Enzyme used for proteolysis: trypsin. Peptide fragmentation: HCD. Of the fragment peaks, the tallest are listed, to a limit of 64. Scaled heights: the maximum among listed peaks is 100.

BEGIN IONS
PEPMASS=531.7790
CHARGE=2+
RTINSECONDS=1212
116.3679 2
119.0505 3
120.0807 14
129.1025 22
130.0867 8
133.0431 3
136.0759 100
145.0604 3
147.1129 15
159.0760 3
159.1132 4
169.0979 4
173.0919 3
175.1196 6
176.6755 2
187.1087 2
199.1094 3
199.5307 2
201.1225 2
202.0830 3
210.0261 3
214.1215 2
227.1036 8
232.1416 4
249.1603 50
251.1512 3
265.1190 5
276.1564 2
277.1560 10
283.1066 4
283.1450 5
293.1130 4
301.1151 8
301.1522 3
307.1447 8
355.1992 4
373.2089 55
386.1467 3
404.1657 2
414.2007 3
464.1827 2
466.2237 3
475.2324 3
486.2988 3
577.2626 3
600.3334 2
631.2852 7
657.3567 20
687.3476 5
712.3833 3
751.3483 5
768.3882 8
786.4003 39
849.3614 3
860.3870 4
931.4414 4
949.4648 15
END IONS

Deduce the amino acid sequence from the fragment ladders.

The uncharged mass of the precursor at m/z 531.7790 (2+) is 1061.543 Da.

y ions in order from the C-terminus, measured from water plus a proton (19.018):
y1 147.1129: +128.0951 = K
y2 276.1564: +129.0435 = E
y3 373.2089: +97.0525 = P
y5 600.3334: +227.1245 = possibly A + R, or L/I + N, or Q + V
y6 657.3567: +57.0233 = G
y7 786.4003: +129.0436 = E
y8 949.4648: +163.0645 = Y
Subtract the last y ion from the whole peptide (MH+): 113.09 = L/I

We read the b series from the N-terminus, starting from a proton (1.007):
b2 277.1560: +276.1487 = possibly L/I + Y
b ion 577.2626: +300.1066 = possibly H + Y, or N + W

Given the precursor mass, the b ion at 577.2626 and the y ion at 600.3334 break bonds that are 114.04 apart: N
Given the precursor mass, the b ion at 577.2626 and the y ion at 373.2089 break bonds that are 113.09 apart: L/I

Answer: the peptide is LYEGNLPEK, with calculated mass 1061.539 Da. The ladders do not distinguish L from I.

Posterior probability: 0.99
Labelled peaks: 136.0759 (Y immonium) | 373.2089 (y3) | 249.1603 (a2) | 786.4003 (y7) | 129.1025 (y1-H2O) | 657.3567 (y6) | 147.1129 (y1) | 949.4648 (y8) | 277.1560 (b2) | 301.1151 (internal EGN) | 768.3882 (y7-H2O) | 130.0867 (y1-NH3) | 227.1036 (internal PE) | 265.1190 (internal YE-CO) | 293.1130 (internal YE) | 355.1992 (y3-H2O) | 283.1066 (internal EGN-H2O) | 414.2007 (internal EGNL) | 199.1094 (internal PE-CO) | 475.2324 (y8²⁺) | 577.2626 (b5) | 276.1564 (y2) | 600.3334 (y5)